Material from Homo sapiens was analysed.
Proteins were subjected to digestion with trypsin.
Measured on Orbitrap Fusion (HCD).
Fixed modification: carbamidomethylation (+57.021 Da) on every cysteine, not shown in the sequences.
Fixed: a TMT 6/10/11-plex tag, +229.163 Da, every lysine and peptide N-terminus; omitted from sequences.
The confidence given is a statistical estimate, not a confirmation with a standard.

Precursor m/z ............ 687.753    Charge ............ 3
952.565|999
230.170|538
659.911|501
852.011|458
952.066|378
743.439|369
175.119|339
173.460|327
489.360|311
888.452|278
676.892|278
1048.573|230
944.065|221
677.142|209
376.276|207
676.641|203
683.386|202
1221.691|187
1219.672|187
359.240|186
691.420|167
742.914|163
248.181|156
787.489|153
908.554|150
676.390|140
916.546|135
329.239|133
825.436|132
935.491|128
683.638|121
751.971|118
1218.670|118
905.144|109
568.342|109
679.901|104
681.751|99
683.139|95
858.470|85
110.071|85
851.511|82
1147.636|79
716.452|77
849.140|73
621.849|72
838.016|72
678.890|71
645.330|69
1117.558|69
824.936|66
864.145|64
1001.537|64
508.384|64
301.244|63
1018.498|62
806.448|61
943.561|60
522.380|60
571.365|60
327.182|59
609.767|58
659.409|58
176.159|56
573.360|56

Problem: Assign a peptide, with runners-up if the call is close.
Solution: {"KKVCDIAAELAR": "firm"}

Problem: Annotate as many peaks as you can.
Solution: 175.119 y(1)+; 359.240 y(3)+; 743.439 y(7)+; 858.470 y(8)+; 1018.498 y(9)+; 1117.558 y(10)+; 522.380 b(3)++; 659.911 b(5)++; 716.452 b(6)++; 751.971 b(7)++; 787.489 b(8)++; 852.011 b(9)++; 908.554 b(10)++; 944.065 b(11)++; 681.751 precursor-H2O+++; 230.170 intact tag